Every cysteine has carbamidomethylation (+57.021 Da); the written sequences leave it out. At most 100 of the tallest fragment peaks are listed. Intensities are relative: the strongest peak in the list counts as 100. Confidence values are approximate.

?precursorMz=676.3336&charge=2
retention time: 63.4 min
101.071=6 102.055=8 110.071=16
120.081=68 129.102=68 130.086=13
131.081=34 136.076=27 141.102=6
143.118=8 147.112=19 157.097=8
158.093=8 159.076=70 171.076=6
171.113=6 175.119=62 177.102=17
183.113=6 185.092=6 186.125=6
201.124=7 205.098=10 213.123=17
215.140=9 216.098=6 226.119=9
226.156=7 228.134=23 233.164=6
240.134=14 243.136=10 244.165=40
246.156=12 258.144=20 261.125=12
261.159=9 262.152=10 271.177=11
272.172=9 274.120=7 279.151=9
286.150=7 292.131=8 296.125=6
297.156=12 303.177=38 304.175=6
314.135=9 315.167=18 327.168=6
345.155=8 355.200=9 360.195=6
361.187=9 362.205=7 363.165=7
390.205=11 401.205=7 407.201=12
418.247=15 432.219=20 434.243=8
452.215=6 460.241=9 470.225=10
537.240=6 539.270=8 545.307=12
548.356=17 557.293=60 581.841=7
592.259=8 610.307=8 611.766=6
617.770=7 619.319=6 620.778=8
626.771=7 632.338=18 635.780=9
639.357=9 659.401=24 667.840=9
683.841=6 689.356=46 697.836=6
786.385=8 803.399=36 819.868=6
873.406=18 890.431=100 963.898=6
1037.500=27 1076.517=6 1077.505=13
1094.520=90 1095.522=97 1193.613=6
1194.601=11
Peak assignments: 890.431 y8+; 1095.522 y10+ isotope; 1094.520 y10+; 159.076 b2+; 129.102 int(VG-CO); 120.081 F immonium; 175.119 y1+; 689.356 y6+; 303.177 y2+; 803.399 y7+; 131.081 a2+; 1037.500 y9+; 228.134 int(AVG); 258.144 b3+; 432.219 y3+; 873.406 y8-NH3+; 315.167 b4+; 632.338 y5+; 177.102 int(GF-CO); 240.134 b3-H2O+; 297.156 b4-H2O+; 545.307 y4+; 243.136 int(LE); 205.098 int(GF); 215.140 int(LE-CO); 158.093 y1-NH3+; 157.097 int(VG); 143.118 int(AV-CO); 292.131 int(GFS); 102.055 E immonium; 286.150 y2-NH3+; 201.124 int(SL); 274.120 int(GFS-H2O); 101.071 Q immonium; 1076.517 y10-H2O+; 171.113 int(AV); 183.113 int(SL-H2O)
Suggested sequence: SAVGFSNGSLEQR 99%
Precursor mass error: -0.1 ppm
Backbone bonds with an ion: 11 of 12
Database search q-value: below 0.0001
Protein: G-protein coupled receptor family C group 5 member B (Gprc5b, Q923Z0)
Precursor neutral mass: 1350.653 Da

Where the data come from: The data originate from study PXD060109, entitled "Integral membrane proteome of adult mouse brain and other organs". Sample organism: Mus musculus. The sample: genotype: wild type; material: forebrain; extract: integral membrane fraction (carbonate-extracted); time: adult. Protease: trypsin.